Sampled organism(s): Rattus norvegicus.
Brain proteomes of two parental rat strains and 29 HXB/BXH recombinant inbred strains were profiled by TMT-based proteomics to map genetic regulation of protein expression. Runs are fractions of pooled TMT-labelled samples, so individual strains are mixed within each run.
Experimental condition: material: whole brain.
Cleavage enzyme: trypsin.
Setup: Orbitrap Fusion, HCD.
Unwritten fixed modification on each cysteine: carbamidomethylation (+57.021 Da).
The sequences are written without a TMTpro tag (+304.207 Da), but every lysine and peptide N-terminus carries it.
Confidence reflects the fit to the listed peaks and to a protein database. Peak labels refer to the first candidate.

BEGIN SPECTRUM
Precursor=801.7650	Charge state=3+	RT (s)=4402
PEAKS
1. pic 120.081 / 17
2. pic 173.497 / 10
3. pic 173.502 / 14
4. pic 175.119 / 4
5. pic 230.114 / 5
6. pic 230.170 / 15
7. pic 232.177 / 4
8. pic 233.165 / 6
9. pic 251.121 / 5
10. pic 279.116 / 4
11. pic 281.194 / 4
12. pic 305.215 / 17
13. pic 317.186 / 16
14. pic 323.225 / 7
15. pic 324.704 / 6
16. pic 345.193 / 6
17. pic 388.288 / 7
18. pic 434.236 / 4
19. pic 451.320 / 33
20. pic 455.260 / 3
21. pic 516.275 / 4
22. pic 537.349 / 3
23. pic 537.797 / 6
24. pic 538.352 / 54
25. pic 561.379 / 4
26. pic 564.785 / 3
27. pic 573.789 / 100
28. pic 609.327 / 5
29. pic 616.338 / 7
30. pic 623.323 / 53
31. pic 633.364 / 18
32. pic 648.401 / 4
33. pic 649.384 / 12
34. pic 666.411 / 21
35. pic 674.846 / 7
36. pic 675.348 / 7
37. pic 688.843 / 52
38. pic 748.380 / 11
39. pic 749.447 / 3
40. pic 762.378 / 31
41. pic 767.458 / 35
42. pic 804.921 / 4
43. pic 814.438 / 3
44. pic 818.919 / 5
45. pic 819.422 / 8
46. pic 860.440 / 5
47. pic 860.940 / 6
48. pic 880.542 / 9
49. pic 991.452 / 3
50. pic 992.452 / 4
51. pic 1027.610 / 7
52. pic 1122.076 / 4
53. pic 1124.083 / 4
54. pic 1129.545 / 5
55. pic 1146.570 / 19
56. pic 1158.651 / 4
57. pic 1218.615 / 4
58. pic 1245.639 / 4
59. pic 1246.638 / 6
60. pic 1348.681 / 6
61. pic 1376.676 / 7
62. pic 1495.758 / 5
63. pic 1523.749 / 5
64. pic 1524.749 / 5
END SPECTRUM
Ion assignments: 451.320 = y1 +K; 538.352 = y2 +S; 666.411 = y3 +Q; 767.458 = y4 +T; 880.542 = y5 +L; 1027.610 = y6 +F; 1158.651 = y7 +M; 633.364 = b3 +GRD; 317.186 = b3^2+; 516.275 = b7^2+; 1146.570 = b8 +D; 573.789 = b8^2+; 1245.639 = b9 +V; 623.323 = b9^2+; 1376.676 = b10 +M; 688.843 = b10^2+; 1523.749 = b11 +F; 762.378 = b11^2+; 818.919 = b12^2+ +L; 648.401 = y3-H2O; 649.384 = y3-NH3; 324.704 = y3-H2O^2+; 749.447 = y4-H2O; 616.338 = b3-NH3; 814.438 = b5-NH3; 1129.545 = b8-NH3; 564.785 = b8-H2O^2+; 860.440 = b13-H2O^2+; 1348.681 = a10; 1495.758 = a11; 230.114 = TQ internal; 251.121 = MF-CO internal; 279.116 = MF internal; 120.081 = imm(F); 305.215 = whole tag; 819.422 = b12^2+ M+1; 860.940 = b13-H2O^2+ M+1; 1246.638 = b9 M+1; 1524.749 = b11 M+1
Putative peptide: GRDPTAEDVMFLTQSK - 99%
Modified residues: only the fixed ones | Elemental formula: C92[13C]14H173N23[15N]4O33S | Calculated monoisotopic mass: 2402.2761 Da | Mass error: -1.2 ppm | Explained intensity: 80% | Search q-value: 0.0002 | Measured neutral mass: 2402.273 Da | Order not shown by the fragments: G1-D3, P4-E7